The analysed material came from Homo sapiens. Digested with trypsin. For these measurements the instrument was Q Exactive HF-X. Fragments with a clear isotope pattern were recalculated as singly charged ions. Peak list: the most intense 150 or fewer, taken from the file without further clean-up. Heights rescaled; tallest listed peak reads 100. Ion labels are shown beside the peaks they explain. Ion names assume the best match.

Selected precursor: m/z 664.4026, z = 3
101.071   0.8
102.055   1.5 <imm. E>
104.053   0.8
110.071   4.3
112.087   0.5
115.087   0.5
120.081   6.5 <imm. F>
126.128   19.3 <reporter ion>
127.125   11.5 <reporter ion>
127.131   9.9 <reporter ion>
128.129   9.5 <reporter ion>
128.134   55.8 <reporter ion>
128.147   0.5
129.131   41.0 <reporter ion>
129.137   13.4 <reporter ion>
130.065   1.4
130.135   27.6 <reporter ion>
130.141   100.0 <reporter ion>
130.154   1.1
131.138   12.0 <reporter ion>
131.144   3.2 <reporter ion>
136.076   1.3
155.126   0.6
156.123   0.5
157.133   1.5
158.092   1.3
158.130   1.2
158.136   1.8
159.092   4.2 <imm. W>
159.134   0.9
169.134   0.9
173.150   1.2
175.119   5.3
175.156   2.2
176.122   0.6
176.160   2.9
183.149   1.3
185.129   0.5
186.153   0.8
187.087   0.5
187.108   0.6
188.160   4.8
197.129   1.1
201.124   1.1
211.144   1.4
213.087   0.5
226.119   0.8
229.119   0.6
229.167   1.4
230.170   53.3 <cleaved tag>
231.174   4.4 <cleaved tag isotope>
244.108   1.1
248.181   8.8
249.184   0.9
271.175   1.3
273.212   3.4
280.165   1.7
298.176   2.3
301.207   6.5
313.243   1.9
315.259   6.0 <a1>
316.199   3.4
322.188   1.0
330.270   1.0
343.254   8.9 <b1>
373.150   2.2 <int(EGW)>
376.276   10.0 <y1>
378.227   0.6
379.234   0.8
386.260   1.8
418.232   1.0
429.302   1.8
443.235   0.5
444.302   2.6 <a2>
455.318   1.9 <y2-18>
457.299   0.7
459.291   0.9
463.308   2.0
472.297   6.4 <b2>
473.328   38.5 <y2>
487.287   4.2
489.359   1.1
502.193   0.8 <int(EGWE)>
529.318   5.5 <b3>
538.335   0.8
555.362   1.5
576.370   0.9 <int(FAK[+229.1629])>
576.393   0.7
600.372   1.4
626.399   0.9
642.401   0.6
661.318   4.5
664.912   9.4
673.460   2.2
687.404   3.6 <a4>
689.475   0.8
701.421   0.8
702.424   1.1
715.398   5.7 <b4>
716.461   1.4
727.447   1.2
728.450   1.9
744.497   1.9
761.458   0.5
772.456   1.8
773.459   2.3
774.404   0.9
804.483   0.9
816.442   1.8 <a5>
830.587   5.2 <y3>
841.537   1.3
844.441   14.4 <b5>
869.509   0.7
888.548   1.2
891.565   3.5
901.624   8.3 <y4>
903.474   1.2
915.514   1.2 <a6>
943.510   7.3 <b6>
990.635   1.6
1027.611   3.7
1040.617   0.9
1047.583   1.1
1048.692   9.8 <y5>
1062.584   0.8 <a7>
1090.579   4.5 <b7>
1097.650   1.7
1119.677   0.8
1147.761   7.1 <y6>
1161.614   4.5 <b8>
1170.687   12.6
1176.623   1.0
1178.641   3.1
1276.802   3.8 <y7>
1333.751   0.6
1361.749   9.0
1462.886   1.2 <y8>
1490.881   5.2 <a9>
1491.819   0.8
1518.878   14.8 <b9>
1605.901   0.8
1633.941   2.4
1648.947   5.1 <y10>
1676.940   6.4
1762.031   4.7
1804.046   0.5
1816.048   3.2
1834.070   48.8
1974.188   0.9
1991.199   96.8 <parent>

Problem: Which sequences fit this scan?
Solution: {"[+229.1629]-LEGWEVFAK[+229.1629]PK[+229.1629]": "99%"}